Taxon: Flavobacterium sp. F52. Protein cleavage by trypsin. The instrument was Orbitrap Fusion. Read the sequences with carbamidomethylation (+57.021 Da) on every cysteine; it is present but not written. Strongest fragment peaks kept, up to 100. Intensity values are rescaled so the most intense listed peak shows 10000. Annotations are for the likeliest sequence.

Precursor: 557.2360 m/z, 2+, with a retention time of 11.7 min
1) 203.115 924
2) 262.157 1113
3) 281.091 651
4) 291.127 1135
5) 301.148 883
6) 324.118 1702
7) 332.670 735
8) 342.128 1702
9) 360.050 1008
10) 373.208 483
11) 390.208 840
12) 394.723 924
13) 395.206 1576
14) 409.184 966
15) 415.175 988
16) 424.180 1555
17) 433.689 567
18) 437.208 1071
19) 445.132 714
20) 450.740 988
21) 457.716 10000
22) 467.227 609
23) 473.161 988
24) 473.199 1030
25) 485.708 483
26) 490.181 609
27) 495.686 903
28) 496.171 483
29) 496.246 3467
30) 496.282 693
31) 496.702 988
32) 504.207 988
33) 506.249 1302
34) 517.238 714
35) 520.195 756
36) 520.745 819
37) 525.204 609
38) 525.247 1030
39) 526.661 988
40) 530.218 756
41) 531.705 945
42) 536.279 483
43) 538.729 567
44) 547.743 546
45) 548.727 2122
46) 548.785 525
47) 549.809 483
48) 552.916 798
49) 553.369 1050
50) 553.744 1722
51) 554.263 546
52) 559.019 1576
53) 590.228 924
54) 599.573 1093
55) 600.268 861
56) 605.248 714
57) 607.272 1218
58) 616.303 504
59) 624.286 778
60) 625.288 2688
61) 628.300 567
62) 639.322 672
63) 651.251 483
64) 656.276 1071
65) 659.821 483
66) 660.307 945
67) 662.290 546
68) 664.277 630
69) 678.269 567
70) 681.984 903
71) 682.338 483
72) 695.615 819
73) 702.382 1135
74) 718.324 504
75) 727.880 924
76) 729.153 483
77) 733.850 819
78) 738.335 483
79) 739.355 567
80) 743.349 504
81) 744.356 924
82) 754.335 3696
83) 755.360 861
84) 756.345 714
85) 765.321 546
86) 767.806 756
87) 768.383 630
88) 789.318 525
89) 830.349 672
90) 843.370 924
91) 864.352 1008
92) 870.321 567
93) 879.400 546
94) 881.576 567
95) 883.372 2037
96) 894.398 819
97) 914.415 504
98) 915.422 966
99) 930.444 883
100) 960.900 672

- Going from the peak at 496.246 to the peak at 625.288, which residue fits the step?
  The gap equals 129.042 and corresponds to glutamate (E), which has a residue mass of 129.043.

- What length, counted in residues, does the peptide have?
  9 residues long.

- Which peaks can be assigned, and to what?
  [(342.13, "b3-H2O"), (395.21, "y3"), (496.25, "y4"), (548.73, "precursor-NH3^2"), (607.27, "y5-H2O"), (625.29, "y5"), (754.34, "y6"), (883.37, "y7")]

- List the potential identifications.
  ETEEETGYR
Probability correct: 99%

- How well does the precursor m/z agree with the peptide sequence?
  Theoretical m/z 557.2384; mass error -4.3 ppm.

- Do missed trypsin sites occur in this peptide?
  It has none.

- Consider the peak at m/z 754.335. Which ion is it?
  The signal at m/z 754.335 corresponds to y6, namely the last 6 residues (EETGYR), charge 1+.

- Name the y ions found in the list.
  y3, y4, y5, y6 and y7.